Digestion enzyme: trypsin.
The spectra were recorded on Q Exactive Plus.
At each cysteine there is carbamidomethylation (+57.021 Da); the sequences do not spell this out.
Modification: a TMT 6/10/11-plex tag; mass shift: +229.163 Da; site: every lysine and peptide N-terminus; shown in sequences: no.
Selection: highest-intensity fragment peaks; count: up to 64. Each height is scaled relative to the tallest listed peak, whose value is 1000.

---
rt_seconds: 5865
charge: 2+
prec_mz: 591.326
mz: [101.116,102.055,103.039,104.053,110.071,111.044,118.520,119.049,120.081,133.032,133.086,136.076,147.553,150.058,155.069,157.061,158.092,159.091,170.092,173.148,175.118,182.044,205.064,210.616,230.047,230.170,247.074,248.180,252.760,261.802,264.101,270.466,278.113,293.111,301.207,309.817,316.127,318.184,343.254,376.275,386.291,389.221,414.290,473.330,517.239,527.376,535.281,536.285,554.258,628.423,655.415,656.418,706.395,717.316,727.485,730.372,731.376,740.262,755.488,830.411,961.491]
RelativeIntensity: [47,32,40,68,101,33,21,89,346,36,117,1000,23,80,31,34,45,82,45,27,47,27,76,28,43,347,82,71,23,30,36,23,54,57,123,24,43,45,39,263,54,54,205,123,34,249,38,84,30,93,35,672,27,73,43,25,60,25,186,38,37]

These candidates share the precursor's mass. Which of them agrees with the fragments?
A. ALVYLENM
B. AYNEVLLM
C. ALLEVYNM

The peptide is ALLEVYNM (C).

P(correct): 99%
Fragment matches:
| m/z | ion |
|---|---|
| 102.055 | E immonium |
| 104.053 | M immonium |
| 136.076 | Y immonium |
| 150.058 | y1+ |
| 230.170 | intact tag |
| 247.074 | y2-NH3+ |
| 264.101 | y2+ |
| 278.113 | internal-YN |
| 301.207 | b1+ |
| 414.290 | b2+ |
| 527.376 | b3+ |
| 628.423 | a4+ |
| 656.418 | b4+ |
| 755.488 | b5+ |